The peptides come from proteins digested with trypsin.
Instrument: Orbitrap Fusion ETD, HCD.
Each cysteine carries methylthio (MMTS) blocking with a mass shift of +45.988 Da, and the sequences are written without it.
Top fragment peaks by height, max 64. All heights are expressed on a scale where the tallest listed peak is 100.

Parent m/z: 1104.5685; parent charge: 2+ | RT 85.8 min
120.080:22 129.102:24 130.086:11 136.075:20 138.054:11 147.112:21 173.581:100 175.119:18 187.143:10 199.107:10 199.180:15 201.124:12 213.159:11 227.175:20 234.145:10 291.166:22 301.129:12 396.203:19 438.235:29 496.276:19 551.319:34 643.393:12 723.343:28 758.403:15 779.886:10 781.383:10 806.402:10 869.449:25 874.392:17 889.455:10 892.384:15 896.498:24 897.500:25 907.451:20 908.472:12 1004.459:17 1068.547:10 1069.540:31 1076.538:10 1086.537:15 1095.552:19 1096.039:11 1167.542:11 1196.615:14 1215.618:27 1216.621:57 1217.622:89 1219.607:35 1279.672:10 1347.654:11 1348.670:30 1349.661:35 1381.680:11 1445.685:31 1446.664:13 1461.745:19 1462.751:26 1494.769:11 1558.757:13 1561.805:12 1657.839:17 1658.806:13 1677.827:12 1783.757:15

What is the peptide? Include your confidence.
ILEDMRPVDNFDLVLFGSK
Confidence: 0.99
Other candidates: nothing close

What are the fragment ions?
[(120.080, "imm(F)"), (129.102, "y1-H2O"), (130.086, "y1-NH3"), (147.112, "y1"), (199.180, "a2"), (227.175, "b2"), (234.145, "y2"), (291.166, "y3"), (438.235, "y4"), (551.319, "y5"), (723.343, "b12++"), (779.886, "b13++"), (869.449, "y15++"), (1069.540, "b9"), (1095.552, "precursor-H2O++"), (1096.039, "precursor-NH3++"), (1445.685, "b12"), (1558.757, "b13"), (1657.839, "b14")]

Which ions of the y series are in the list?
y1, y2, y3, y4, y5 and y15.